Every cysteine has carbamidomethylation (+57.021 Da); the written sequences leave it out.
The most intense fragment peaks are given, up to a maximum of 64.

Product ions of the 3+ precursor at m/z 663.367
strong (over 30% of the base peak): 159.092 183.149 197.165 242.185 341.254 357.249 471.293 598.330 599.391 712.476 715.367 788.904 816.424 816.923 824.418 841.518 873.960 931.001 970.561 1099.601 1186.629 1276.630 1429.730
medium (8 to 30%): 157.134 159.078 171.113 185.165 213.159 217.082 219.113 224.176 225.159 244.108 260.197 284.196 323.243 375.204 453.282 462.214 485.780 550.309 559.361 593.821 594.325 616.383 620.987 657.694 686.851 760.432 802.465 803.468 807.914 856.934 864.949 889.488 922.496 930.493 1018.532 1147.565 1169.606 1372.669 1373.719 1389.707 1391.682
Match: KLVAFGWSEEEIKNPIK
Probability correct: 0.99
Modifications: none
Elemental formula: C93H146N22O26
Explained intensity: 87%
Cleavages seen: 15 of 16
Source protein: Glutamate synthase [NADPH] large chain (gltB, O67512)
Residues: 444-460
Taxon: Aquifex aeolicus
Residues the ladder does not order: I16-K17
What each peak is: y(2) = 260.197, y(3) = 357.249, y(4) = 471.293, y(5) = 599.391, y(6) = 712.476, y(7) = 841.518, y(8) = 970.561, y(8)++ = 485.780, y(9) = 1099.601, y(9)++ = 550.309, y(10) = 1186.629, y(10)++ = 593.821, y(11)++ = 686.851, y(12) = 1429.730, y(12)++ = 715.367, y(13)++ = 788.904, y(14)++ = 824.418, y(15)++ = 873.960, y(16)++ = 930.493, b(2) = 242.185, b(3) = 341.254, b(5) = 559.361, b(6) = 616.383, b(7) = 802.465, b(8) = 889.488, b(9) = 1018.532, b(10) = 1147.565, b(11) = 1276.630, b(12) = 1389.707, b(14)++ = 816.424, b(15)++ = 864.949, y(4)-H2O = 453.282, y(10)-NH3 = 1169.606, b(2)-H2O = 224.176, b(2)-NH3 = 225.159, b(3)-H2O = 323.243, b(12)-NH3 = 1372.669, b(14)-NH3++ = 807.914, parent-NH3+++ = 657.694, internal-VA = 171.113, internal-LV-CO = 185.165, internal-LV = 213.159, internal-SE = 217.082, internal-AF = 219.113, internal-GW = 244.108, internal-LVA = 284.196, internal-VAFG = 375.204, internal-AFGW = 462.214, imm W = 159.092, y(10)++ M+1 = 594.325, b(14)++ M+1 = 816.923, y(16)++ M+1 = 931.001

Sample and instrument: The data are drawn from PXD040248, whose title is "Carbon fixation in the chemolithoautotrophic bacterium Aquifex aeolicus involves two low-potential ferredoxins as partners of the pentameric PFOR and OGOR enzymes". Sampled organism(s): Aquifex aeolicus. Experimental condition: strain: VF5; material: cells; medium: SME mineral medium with H2/CO2 and thiosulfate; time: late exponential phase; extract: soluble fraction. Proteolysis: trypsin. Fragmentation was carried out by HCD, with Q Exactive as the instrument.